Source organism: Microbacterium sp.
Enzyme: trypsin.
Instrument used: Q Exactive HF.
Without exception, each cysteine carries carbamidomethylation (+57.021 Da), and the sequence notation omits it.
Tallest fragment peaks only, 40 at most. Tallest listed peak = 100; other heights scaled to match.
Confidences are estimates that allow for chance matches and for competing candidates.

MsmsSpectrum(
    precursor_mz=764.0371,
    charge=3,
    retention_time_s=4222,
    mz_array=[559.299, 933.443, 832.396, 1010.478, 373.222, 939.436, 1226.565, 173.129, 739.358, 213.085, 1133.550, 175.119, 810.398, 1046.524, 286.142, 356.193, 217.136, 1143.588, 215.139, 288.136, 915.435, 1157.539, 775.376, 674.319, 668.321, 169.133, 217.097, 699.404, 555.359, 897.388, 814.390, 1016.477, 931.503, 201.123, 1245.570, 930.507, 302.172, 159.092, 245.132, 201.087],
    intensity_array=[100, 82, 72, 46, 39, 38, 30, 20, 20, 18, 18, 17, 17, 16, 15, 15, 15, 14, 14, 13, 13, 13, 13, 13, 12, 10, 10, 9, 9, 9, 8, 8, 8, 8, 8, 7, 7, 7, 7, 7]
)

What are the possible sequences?
IMQSHAAAEAFSITGTDWPTR - 0.99

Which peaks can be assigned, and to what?
159.092: imm W
173.129: int SI-CO
175.119: y1
201.087: int AE
201.123: int SI
215.139: int IT
217.136: a2
245.132: b2
302.172: int SIT
356.193: y3-NH3
373.222: y3
559.299: y4
668.321: b6
674.319: y5
739.358: b7
775.376: y6
810.398: b8
814.390: y7-H2O
832.396: y7
915.435: y8-H2O
933.443: y8
939.436: b9
1010.478: b10
1046.524: y9
1133.550: y10
1157.539: b11
1226.565: b12-H2O

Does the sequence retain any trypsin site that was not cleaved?
No missed sites.

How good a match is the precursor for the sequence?
Referenced to the computed m/z of 764.0355, the error is +2.0 ppm.

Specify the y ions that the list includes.
y1, y3, y4, y5, y6, y7, y8, y9 and y10.

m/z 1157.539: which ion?
That's b11 at m/z 1157.539, in other words the first 11 residues (IMQSHAAAEAF), charge 1+.